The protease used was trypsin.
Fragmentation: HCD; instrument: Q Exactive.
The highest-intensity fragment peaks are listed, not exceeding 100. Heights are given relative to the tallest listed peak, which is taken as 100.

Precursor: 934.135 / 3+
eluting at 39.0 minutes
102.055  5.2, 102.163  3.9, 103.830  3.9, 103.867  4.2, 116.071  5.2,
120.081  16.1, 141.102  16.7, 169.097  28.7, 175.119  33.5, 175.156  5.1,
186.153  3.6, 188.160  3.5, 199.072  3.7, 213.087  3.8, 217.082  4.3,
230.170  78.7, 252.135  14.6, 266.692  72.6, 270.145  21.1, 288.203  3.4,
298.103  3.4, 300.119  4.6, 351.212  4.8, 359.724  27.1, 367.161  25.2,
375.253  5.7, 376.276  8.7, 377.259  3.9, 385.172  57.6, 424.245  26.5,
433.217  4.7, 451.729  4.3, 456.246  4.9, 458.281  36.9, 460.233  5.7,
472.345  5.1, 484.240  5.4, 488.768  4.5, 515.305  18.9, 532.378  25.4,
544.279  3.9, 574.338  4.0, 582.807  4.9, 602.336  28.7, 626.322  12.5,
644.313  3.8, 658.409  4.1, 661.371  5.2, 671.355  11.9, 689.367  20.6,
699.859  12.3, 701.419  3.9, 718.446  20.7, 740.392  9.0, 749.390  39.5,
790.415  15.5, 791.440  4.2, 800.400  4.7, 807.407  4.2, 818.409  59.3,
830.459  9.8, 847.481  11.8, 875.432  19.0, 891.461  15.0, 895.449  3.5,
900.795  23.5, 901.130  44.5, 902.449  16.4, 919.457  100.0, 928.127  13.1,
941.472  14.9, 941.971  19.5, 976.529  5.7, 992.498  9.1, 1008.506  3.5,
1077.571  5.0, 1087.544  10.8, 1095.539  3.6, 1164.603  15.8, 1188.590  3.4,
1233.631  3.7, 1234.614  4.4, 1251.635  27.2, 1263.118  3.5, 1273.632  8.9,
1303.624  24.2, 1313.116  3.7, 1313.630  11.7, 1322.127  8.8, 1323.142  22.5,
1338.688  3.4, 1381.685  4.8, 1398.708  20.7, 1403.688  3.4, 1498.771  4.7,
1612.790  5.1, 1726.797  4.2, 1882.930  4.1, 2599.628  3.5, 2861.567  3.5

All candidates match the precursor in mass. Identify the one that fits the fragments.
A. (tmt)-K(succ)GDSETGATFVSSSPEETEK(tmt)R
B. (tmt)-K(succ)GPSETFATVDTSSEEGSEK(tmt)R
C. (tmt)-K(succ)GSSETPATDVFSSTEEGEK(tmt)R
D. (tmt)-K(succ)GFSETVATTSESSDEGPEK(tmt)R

Result: C, (tmt)-K(succ)GSSETPATDVFSSTEEGEK(tmt)R. Looking at matched b and y ions, we get 6 for A, 7 for B, 31 for C and 8 for D.

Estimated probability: 90%
Fragment matches: 102.055 is immonium E | 120.081 is immonium F | 141.102 is PA-CO internal | 169.097 is PA internal | 175.119 is y1 | 199.072 is SE-H2O internal | 217.082 is SE internal | 230.170 is cleaved tag | 252.135 is TPA-H2O internal | 266.692 is y2^2 | 270.145 is TPA internal | 351.212 is y4-NH3^2 | 359.724 is y4^2 | 385.172 is PATD internal | 424.245 is y5^2 | 458.281 is b1 | 460.233 is b6^2 | 484.240 is PATDV internal | 488.768 is y6^2 | 515.305 is b2 | 532.378 is y2 | 544.279 is b8^2 | 574.338 is a3 | 582.807 is y8^2 | 602.336 is b3 | 626.322 is y9^2 | 661.371 is a4 | 671.355 is b4-H2O | 689.367 is b4 | 699.859 is y10^2 | 701.419 is y4-NH3 | 718.446 is y4 | 740.392 is y11-H2O^2 | 749.390 is y11^2 | 790.415 is a5 | 800.400 is b5-H2O | 818.409 is b5 | 830.459 is y5-NH3 | 847.481 is y5 | 891.461 is a6 | 919.457 is b6 | 928.127 is parent-H2O^3 | 941.472 is y15^2 | 941.971 is y15^2 iso1 | 976.529 is y6 | 1077.571 is y7 | 1087.544 is b8 | 1164.603 is y8 | 1188.590 is b9 | 1233.631 is y9-H2O | 1234.614 is y9-NH3 | 1251.635 is y9 | 1303.624 is b10 | 1313.630 is b20^2 | 1381.685 is y10-NH3 | 1398.708 is y10 | 1612.790 is y12